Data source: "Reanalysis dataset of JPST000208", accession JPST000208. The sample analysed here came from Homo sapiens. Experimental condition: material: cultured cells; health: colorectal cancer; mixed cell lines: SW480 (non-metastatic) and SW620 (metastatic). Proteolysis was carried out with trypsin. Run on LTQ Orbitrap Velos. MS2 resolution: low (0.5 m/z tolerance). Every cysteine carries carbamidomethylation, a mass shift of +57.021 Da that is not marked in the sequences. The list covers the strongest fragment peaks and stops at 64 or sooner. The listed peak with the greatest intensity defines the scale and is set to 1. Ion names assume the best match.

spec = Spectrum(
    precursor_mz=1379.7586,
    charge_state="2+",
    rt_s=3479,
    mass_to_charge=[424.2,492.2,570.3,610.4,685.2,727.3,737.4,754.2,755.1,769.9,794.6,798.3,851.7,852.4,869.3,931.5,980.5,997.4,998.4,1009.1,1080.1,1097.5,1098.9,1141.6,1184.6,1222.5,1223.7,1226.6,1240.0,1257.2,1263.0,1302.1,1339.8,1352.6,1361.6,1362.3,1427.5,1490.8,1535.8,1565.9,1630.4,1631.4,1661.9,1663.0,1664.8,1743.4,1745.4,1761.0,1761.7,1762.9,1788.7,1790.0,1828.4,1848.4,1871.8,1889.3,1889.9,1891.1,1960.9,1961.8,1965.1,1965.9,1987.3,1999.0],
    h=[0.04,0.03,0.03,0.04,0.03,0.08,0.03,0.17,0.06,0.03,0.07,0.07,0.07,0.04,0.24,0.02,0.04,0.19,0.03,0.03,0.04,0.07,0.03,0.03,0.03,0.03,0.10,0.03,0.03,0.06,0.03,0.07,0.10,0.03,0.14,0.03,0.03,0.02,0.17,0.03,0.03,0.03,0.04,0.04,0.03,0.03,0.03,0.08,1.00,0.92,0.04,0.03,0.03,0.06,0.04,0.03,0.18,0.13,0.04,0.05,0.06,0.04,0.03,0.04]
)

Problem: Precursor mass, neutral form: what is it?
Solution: Take the m/z, subtract 1.00728, multiply what remains by 2, and you get 2757.503 Da.

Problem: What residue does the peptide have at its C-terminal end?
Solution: R, that is, arginine.

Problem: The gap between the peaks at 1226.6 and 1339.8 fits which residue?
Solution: The distance between the peaks is 113.2, which fits the residue mass of leucine or isoleucine (L/I), 113.1.

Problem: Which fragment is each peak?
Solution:
y7: 754.2
y10 +EVD: 1097.5
y11 +E: 1226.6
y12 +I: 1339.8
y14 +PV: 1535.8
y15 +E: 1664.8
y16 +P: 1761.7
y18 +AK: 1960.9
b6: 727.3
b7 +A: 798.3
b9 +AK: 997.4
b11 +PE: 1223.7
b15: 1661.9
y7-NH3: 737.4
b9-NH3: 980.5
y8 or b8: 869.3
y17 or b17: 1889.9
y7 M+1: 755.1
b9 M+1: 998.4
b15 M+1: 1663.0
y16 M+1: 1762.9
y18 M+1: 1961.8

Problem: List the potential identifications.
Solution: VKEQLEAAKPEPVIEEVDLANLAPR
Match probability: 0.98

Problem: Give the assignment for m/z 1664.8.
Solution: The annotation at m/z 1664.8 is y15, which stands for the last 15 residues (EPVIEEVDLANLAPR), charge 1+.